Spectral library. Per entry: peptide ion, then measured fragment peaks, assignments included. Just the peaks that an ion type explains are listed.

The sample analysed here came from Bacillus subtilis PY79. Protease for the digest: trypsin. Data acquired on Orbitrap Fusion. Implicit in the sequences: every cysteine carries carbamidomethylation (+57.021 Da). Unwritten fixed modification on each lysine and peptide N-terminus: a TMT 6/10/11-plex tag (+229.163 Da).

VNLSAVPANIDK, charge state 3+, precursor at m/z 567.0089
(141.103 m/z, 16) [int PA-28]
(169.098 m/z, 15) [int PA]
(230.171 m/z, 70) [whole tag]
(283.141 m/z, 22) [int PAN]
(301.245 m/z, 7) [a1]
(329.240 m/z, 15) [b1]
(376.277 m/z, 78) [y1]
(443.283 m/z, 27) [b2]
(491.304 m/z, 53) [y2]
(528.372 m/z, 9) [a3]
(556.367 m/z, 22) [b3]
(604.388 m/z, 21) [y3]
(615.404 m/z, 7) [a4]
(625.389 m/z, 49) [b4-18]
(643.400 m/z, 73) [b4]
(686.442 m/z, 21) [a5]
(696.426 m/z, 27) [b5-18]
(701.405 m/z, 5) [y4-17]
(714.436 m/z, 100) [b5]
(718.431 m/z, 30) [y4]
(772.441 m/z, 6) [y5-17]
(785.511 m/z, 12) [a6]
(789.469 m/z, 23) [y5]
(813.505 m/z, 40) [b6]
(869.496 m/z, 8) [y6-17]
(886.523 m/z, 30) [y6]
Reliability: high, 99%